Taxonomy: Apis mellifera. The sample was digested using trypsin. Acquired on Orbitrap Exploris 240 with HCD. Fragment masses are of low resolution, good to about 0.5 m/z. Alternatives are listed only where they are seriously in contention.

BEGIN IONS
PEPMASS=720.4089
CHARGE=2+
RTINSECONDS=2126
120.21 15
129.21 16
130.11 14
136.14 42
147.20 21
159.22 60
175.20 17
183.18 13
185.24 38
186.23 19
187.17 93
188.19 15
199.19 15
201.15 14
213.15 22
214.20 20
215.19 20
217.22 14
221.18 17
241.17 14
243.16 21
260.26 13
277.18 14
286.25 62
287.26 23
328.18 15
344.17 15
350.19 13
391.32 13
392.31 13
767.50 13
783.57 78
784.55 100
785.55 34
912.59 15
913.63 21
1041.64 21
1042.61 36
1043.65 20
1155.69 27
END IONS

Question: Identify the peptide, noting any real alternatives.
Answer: SVVIEEPPLTISR (very high, 99%)

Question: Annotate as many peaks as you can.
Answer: b2 at 187.17 | y7 at 783.57 | b3 at 286.25 | a2 at 159.22 | y9 at 1041.64 | y1 at 175.20 | y8 at 912.59 | y7^2+ at 392.31

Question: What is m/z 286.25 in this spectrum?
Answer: Ion: b3. m/z: 286.25. Corresponds to the first 3 residues (SVV), charge 1+.